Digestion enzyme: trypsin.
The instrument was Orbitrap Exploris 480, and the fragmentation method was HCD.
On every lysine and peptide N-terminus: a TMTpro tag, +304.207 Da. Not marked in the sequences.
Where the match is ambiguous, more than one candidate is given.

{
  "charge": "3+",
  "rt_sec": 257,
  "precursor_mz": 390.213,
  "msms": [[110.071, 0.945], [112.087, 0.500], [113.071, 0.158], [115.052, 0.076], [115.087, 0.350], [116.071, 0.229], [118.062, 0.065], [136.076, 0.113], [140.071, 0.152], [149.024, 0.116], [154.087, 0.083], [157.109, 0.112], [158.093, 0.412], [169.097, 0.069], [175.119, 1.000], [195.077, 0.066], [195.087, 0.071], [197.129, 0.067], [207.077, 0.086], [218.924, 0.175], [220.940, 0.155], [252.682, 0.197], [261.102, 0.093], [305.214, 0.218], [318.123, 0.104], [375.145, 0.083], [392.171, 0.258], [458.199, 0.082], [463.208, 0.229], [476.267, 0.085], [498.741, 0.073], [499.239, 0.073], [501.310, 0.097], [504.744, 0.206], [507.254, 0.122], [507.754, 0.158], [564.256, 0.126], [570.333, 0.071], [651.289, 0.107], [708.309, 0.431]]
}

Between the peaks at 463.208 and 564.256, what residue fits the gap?
gap=101.048; residue=threonine (T); residue mass=101.048

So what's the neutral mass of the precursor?
Multiplying (m/z − 1.00728) by 3 gives a neutral mass of 1167.617 Da.

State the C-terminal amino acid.
Arginine [R].

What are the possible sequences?
#1 RGSTAGGCR | almost certain, 99%

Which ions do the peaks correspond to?
112.087 -> immonium R-NH3; 157.109 -> y1-H2O; 158.093 -> y1-NH3; 175.119 -> y1; 261.102 -> y2-NH3; 305.214 -> tag ion; 318.123 -> y3-NH3; 375.145 -> y4-NH3; 392.171 -> y4; 463.208 -> y5; 501.310 -> b2-NH3; 564.256 -> y6; 651.289 -> y7; 708.309 -> y8